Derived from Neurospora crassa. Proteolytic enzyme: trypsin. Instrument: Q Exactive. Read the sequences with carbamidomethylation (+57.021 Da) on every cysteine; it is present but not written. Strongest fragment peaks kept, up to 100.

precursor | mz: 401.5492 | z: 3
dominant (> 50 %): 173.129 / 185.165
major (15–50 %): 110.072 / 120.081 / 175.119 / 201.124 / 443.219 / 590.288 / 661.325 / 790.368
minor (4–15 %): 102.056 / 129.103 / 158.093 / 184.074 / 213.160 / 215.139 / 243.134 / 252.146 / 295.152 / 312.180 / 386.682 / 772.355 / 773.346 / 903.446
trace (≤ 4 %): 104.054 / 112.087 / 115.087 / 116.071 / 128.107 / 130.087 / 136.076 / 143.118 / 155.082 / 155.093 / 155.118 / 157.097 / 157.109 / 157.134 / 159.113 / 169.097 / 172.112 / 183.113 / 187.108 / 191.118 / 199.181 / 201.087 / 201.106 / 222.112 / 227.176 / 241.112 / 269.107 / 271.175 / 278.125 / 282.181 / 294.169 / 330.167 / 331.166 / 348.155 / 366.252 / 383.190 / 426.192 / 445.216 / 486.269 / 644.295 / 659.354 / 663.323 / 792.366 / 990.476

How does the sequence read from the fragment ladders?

The precursor ion at m/z 401.5492 carries charge 3+, so its neutral mass is 1201.626 Da.

y series, read from the C-terminus, beginning at water plus a proton (19.018):
y1 175.119: +156.101 = R
y2 312.180: +137.061 = H
y3 443.219: +131.039 = M
y4 590.288: +147.069 = F
y5 661.325: +71.037 = A
y6 790.368: +129.043 = E
y7 903.446: +113.078 = L/I
y8 990.476: +87.030 = S
Step from the last y ion to MH+: 212.16 = possibly L/I + V (order not shown)

Reading, N- to C-terminus: [212.16]SLEAFMHR (unresolved stretches are given as masses). L = Leu or Ile.

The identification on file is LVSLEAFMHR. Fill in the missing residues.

Gap 212.16 -> LV (212.152)
Calculated mass 1201.628 Da; observed 1201.626 Da.

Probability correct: 0.99
Annotated peaks: E immonium at 102.056, M immonium at 104.054, H immonium at 110.072, R-NH3 immonium at 112.087, F immonium at 120.081, y_1-H2O at 157.109, y_1-NH3 at 158.093, internal VS-CO at 159.113, internal VS-H2O at 169.097, internal SL-CO at 173.129, y_1 at 175.119, internal SL-H2O at 183.113, a_2 at 185.165, internal VS at 187.108, internal EA at 201.087, internal SL at 201.124, b_2 at 213.160, internal LE-CO at 215.139, y_3++ at 222.112, internal MH-CO at 241.112, internal LE at 243.134, internal MH at 269.107, b_3-H2O at 282.181, y_2-H2O at 294.169, y_2-NH3 at 295.152, y_2 at 312.180, internal SLE at 330.167, y_5++ at 331.166, internal EAF at 348.155, y_6-H2O++ at 386.682, y_3-NH3 at 426.192, y_3 at 443.219, y_4 at 590.288, y_5-NH3 at 644.295, y_5 at 661.325, y_6-H2O at 772.355, y_6-NH3 at 773.346, y_6 at 790.368, y_7 at 903.446, y_8 at 990.476